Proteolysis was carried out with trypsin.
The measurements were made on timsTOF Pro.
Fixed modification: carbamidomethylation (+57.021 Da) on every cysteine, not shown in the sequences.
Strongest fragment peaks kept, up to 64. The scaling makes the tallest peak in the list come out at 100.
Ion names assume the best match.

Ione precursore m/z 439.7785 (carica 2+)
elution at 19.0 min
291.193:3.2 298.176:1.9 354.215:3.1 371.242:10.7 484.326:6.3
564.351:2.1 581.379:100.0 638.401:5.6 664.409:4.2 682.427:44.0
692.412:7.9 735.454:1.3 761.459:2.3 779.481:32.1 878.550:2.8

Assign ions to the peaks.
291.193 [y5²⁺], 298.176 [b3], 354.215 [y3-NH3], 371.242 [y3], 484.326 [y4], 564.351 [y5-NH3], 581.379 [y5], 682.427 [y6], 779.481 [y7], 878.550 [p]

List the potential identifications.
- VPTPLPVR - confident

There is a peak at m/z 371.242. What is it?
The ion observed at m/z 371.242 is y3. It represents the last 3 residues (PVR), charge 1+.